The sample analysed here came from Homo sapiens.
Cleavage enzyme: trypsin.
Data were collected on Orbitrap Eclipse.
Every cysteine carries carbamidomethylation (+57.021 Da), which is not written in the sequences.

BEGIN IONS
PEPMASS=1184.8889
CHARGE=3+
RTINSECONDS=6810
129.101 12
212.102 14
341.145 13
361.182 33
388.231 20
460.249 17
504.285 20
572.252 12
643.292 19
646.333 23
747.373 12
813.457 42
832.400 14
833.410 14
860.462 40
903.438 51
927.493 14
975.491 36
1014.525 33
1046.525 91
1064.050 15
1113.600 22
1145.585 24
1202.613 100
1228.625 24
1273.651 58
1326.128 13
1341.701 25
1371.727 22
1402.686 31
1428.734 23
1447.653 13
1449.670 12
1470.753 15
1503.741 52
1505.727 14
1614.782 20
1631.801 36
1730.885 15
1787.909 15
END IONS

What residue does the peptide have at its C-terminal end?
Residue: arginine (R).

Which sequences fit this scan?
1. LFKDPCAAPNEGFCSAGVQTEAGVADLTWVGER	99%

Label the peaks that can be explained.
212.102 → PN internal
341.145 → PNE internal
361.182 → y(3)
460.249 → y(4)
504.285 → b(4)
646.333 → y(5)
747.373 → y(6)
832.400 → b(7)
833.410 → b(7)+i
860.462 → y(7)
903.438 → b(8)
975.491 → y(8)
1046.525 → y(9)
1145.585 → y(10)
1202.613 → y(11)
1273.651 → y(12)
1402.686 → y(13)
1447.653 → b(13)
1503.741 → y(14)
1614.782 → y(15)-NH3
1631.801 → y(15)
1730.885 → y(16)
1787.909 → y(17)

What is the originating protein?
Methylosome protein WDR77 (WDR77, Q9BQA1), residues 60 to 92.

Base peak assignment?
For m/z 1202.613, the assignment is y(11): the last 11 residues (GVADLTWVGER), charge 1+.

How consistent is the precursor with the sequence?
A theoretical m/z of 1184.8889 puts the error at 0.0 ppm.

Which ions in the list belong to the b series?
b4, b7, b8 and b13.